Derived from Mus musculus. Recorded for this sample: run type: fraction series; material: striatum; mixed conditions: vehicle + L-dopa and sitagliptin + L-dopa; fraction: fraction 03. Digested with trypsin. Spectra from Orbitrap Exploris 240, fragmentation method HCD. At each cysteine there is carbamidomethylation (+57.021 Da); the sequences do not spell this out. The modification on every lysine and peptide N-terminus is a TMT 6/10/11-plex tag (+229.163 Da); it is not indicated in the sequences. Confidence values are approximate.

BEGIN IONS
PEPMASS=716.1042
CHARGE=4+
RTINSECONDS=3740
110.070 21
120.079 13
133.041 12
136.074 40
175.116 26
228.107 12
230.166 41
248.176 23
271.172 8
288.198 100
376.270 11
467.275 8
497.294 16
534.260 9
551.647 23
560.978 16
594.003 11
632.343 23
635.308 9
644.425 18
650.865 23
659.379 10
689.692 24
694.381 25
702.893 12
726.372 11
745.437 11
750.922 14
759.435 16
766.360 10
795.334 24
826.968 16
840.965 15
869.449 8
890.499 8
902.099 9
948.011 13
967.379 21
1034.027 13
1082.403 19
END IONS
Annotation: y1+ +R = 175.12, y2+ +I = 288.20, y4+ +MD = 534.26, y5+ +T = 635.31, y6+ +C = 795.33, y8+ +GD = 967.38, y9+ +D = 1082.40, b4++ = 467.28, b7++ +IRD = 659.38, b8++ +S = 702.89, b9++ +L = 759.44, b10++ +Y = 840.97, b10+++ = 560.98, b11++ +V = 890.50, b11+++ = 594.00, b12++ +D = 948.01, b12+++ = 632.34, b14++ +GD = 1034.03, b14+++ = 689.69, y2-NH3+ = 271.17, b7-NH3++ = 650.87, b8-NH3++ = 694.38, b9-NH3++ = 750.92, immonium C(cam) = 133.04, immonium Y = 136.07, tag ion = 230.17
Shortlist:
  KCSVIRDSLYVDGDCTMDIR (99%)
Chemical formula: C114[13C]8H203N31[15N]2O39S3 | Calculated mass: 2860.4287 Da | Precursor mass error: -14.3 ppm | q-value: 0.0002 | From protein: Profilin-2 (Pfn2, Q9JJV2) | Protein's organism: Mus musculus | Order taken from the database: K1-V4, I5-D7, G13-D14, M17-D18